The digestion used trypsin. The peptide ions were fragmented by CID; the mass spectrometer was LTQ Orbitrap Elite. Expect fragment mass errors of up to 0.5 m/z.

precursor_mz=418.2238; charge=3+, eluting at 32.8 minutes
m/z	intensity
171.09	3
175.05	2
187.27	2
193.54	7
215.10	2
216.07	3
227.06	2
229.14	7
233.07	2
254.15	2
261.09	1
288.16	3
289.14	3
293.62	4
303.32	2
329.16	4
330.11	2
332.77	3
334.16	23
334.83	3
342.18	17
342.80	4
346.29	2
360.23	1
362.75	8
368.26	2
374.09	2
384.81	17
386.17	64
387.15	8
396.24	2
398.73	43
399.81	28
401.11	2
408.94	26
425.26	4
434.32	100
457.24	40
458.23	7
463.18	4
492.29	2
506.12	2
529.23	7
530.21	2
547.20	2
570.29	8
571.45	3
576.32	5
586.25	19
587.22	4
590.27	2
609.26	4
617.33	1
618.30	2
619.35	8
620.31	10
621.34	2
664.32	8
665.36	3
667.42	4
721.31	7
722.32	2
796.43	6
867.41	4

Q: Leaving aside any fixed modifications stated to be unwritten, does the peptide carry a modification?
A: No, there is none to report.

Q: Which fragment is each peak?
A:
y3 +PNR	386.17
y3^2+	193.54
y4 +A	457.24
y4^2+	229.14
y5 +I	570.29
y6 +P	667.42
y6^2+	334.16
y7^2+ +G	362.75
b2 +RP	254.15
b5 +GSM	529.23
b6 +G	586.25
b6^2+	293.62
b7^2+ +P	342.18
b8 +I	796.43
b8^2+	398.73
b9 +A	867.41
b9^2+	434.32
y3 13C	387.15
y4 13C	458.23
b5 13C	530.21
y5 13C	571.45
b6 13C	587.22

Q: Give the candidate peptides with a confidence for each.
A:
  RPGSMGPIAPNR - 0.99

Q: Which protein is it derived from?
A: Large ribosomal subunit protein uL3 (rplC, A0A7V9ZA23), residues 142 to 153.

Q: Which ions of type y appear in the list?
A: y3, y4, y5, y6 and y7.

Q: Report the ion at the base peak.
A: The signal at m/z 434.32 is annotated b9^2+: the first 9 residues (RPGSMGPIA), charge 2+.